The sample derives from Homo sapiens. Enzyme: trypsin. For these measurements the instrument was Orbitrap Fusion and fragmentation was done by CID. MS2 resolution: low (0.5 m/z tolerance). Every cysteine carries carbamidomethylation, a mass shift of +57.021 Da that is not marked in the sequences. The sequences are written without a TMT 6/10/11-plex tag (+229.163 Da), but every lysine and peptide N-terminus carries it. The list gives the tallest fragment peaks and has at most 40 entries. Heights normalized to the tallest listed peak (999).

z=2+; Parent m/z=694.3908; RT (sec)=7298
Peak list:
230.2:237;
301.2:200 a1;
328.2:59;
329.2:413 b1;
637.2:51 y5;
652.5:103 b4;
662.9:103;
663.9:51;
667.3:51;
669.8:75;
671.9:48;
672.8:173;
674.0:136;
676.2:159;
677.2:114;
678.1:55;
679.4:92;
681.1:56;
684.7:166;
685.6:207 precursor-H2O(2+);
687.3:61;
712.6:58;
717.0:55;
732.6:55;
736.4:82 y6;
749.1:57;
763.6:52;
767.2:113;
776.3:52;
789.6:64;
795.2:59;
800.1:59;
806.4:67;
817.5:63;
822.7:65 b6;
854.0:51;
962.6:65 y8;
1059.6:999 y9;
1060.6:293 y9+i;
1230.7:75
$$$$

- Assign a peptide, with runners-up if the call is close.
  {"VPLIVAACCR": "near certain"}

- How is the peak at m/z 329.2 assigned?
  m/z 329.2 corresponds to b1, i.e. the first residue (V), charge 1+.

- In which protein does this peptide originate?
  Rho GTPase-activating protein 23 (ARHGAP23, Q9P227), residues 919 to 928.

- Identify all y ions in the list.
  y5, y6, y8 and y9.

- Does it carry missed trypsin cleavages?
  No missed cleavages.